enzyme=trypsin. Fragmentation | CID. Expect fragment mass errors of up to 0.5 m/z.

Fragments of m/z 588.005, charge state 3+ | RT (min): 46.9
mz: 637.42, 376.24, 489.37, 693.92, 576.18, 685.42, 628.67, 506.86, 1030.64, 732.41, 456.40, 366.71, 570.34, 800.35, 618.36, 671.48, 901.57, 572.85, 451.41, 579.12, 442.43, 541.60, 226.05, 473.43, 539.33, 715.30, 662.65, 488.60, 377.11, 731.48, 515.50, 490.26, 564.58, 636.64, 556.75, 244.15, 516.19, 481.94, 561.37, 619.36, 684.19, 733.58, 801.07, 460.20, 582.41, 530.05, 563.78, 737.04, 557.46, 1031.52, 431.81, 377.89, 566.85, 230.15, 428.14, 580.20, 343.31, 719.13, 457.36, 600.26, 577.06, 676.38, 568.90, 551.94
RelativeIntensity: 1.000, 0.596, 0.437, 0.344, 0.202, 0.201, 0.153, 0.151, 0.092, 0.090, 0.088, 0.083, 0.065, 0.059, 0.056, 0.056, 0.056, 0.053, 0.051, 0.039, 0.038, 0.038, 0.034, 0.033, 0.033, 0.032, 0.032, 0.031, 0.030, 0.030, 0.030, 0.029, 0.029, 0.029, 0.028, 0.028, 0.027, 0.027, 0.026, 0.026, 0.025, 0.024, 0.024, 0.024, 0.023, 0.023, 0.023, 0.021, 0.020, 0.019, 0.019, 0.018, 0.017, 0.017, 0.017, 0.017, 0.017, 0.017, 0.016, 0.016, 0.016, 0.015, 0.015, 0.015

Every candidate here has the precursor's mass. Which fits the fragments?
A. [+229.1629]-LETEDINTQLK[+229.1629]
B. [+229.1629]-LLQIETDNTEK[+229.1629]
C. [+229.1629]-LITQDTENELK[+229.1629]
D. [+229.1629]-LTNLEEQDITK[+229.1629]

C
b and y ions matched in the spectrum: 5 for A, 3 for B, 14 for C and 5 for D.

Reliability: 99%
Interpreted peaks: 366.71 = y4++ | 376.24 = y1 | 377.11 = y1 isotope | 451.41 = b6++ | 456.40 = b2 | 457.36 = b2 isotope | 481.94 = y6++ | 489.37 = y2 | 490.26 = y2 isotope | 506.86 = b7-H2O++ | 563.78 = b8-H2O++ | 572.85 = b8++ | 618.36 = y3 | 619.36 = y3 isotope | 628.67 = b9-H2O++ or b9-NH3++ | 637.42 = b9++ | 685.42 = b4 | 693.92 = b10++ | 732.41 = y4 | 733.58 = y4 isotope | 800.35 = b5 | 901.57 = b6 | 1030.64 = b7 | 1031.52 = b7 isotope